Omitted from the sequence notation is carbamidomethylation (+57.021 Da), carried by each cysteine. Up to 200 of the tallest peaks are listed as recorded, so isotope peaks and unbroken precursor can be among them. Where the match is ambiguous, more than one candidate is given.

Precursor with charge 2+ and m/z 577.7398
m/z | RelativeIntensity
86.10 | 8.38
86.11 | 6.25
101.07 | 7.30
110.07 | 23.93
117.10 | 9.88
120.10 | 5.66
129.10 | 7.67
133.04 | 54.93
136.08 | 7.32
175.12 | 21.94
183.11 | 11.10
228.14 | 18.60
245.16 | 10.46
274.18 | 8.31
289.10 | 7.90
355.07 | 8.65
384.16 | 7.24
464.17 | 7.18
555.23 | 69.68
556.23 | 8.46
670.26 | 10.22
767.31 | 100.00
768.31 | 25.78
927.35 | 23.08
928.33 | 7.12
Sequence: GAVCPDGYCR
Estimated probability: 99%
Chemical formula: C46H71N15O16S2; Error: +0.5 ppm; Matched intensity: 76%; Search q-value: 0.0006; Measured neutral mass: 1153.465 Da; Stretches of unproven order: G1-V3, G7-C9
Explained peaks: 101.07 a2, 133.04 C(cam) immonium, 136.08 Y immonium, 175.12 y1, 228.14 b3, 384.16 y6++, 464.17 y7++, 555.23 y4, 556.23 y4 isotope, 670.26 y5, 767.31 y6, 768.31 y6 isotope, 927.35 y7

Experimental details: Biological source: Dreissena polymorpha. Peptides were generated by digestion with trypsin. Analysis was carried out on Q Exactive HF.